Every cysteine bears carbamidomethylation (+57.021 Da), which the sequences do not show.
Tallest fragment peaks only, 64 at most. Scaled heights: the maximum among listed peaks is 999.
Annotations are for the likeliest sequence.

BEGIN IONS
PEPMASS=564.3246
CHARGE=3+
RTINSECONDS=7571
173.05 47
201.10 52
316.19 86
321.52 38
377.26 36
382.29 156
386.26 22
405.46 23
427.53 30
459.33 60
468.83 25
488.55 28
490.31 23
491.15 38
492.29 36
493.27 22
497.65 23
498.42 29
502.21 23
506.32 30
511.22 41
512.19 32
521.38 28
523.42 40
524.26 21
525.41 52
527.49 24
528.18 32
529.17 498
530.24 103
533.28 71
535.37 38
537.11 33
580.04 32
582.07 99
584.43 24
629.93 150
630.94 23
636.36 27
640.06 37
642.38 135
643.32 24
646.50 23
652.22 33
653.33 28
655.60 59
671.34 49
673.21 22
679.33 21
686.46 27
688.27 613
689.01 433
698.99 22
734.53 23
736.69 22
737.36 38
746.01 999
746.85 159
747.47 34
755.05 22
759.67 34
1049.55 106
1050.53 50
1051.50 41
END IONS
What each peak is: y3 +SNR(+6.02) at 382.29; y4 +F at 529.17; y5 +I at 642.38; y10++ at 640.06; y11++ +P at 688.27; y12++ +D at 746.01; b2 +SL at 201.10; b3 +D at 316.19; b8++ at 468.83; b9 +I at 1049.55; b9++ at 525.41; b10++ +I at 582.07; b12++ +FS at 698.99; y4-H2O at 511.22; y4 M+1 at 530.24; y5 M+1 at 643.32; b9 M+1 at 1050.53
Likeliest peptide: SLDPFK(+4.03)PFIIFSNR(+6.02)
Confidence in the match: 0.99
Other possibilities: nothing close
PTMs: a SILAC label on K6 and a heavy SILAC label on R14
Chemical formula: C75[13C]6H117[2H]4N19O20
Calculated mass: 1689.9488 Da
Precursor mass error: +1.9 ppm
Cleavages seen: 8 of 13
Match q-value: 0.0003
From protein: Prolow-density lipoprotein receptor-related protein 1 (LRP1, Q07954)
Stretches of unproven order: S1-L2, F5-F8, N13-R14

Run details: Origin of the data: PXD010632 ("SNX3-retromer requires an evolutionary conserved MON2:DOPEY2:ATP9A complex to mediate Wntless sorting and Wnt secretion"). The biological material was derived from Homo sapiens. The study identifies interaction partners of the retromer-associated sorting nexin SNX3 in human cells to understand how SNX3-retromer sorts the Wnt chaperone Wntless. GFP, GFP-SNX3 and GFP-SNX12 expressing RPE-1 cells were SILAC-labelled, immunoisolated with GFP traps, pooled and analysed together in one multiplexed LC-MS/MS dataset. The sample: strain: RPE-1; material: cell lysate; extract: GFP nanotrap immunoprecipitation; silac channels: GFP (light), GFP-SNX3 (medium), GFP-SNX12 (heavy). The protease here was trypsin. Data were collected with CID fragmentation on LTQ Orbitrap Velos. Fragment masses are of low resolution, good to about 0.5 m/z.